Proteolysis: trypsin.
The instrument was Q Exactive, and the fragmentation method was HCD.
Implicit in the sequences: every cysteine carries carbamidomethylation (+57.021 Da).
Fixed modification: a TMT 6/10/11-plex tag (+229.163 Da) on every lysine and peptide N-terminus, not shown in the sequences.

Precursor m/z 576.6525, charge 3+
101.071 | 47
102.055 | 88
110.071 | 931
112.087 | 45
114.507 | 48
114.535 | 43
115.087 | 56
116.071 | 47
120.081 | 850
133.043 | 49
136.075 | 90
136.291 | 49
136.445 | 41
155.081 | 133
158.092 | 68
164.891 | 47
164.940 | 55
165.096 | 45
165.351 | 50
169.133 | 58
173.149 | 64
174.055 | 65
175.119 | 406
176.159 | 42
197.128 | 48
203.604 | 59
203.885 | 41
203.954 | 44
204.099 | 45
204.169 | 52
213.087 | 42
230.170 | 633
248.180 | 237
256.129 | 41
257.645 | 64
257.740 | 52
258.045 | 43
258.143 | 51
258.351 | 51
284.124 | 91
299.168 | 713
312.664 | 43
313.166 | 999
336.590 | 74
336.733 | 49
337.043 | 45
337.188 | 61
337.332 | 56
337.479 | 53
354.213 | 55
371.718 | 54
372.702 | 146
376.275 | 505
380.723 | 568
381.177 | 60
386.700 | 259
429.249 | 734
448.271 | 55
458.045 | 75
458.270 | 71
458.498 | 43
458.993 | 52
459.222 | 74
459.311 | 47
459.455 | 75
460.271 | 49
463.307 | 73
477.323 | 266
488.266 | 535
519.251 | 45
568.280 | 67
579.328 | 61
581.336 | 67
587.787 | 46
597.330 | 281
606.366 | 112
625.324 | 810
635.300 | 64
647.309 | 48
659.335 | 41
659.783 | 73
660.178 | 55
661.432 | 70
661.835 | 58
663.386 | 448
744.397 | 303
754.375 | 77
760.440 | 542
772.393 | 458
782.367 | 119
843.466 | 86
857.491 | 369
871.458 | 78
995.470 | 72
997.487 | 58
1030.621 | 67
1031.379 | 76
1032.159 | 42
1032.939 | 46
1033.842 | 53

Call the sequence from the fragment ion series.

The 3+ precursor at m/z 576.6525 corresponds to a neutral mass of 1726.936 Da.

y series, C-terminal end first, starting from the mass of water plus a proton (19.018):
y1 376.275: +357.257 = K(+229.16)
y2 477.323: +101.048 = T
y3 606.366: +129.043 = E
y4 663.386: +57.020 = G
y5 760.440: +97.054 = P
y6 857.491: +97.051 = P
From the last y ion to the intact peptide (MH+): 870.45 = a gap (residues unknown)

Start at 1.007 (a proton) and follow the b series from the N-terminus:
b 488.266: +487.259 = maybe E + E, after taking off the terminal +229.16
b 625.324: +137.058 = H
b 772.393: +147.069 = F
b 871.458: +99.065 = V

Reading, N- to C-terminus: <gap 487.259>HFVPPGETK (unresolved stretches are given as masses).

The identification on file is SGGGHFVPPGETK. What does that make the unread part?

- (tmt)-SGGG: calculated 487.259, observed 487.259
Whole peptide: calculated 1726.941 Da, measured 1726.936.

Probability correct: 99%
What each peak is:
E immonium	102.055
H immonium	110.071
F immonium	120.081
PG internal	155.081
VP-CO internal	169.133
VP internal	197.128
cleaved tag	230.170
PGE internal	284.124
b5^2	313.166
y5-H2O^2	371.718
y1	376.275
y5^2	380.723
PPGE internal	381.177
b6^2	386.700
y6^2	429.249
y2-H2O	459.311
a4	460.271
y2	477.323
b4	488.266
a5	597.330
y3	606.366
b5	625.324
y4	663.386
a6	744.397
b6-H2O	754.375
y5	760.440
b6	772.393
a7	843.466
y6	857.491
b7	871.458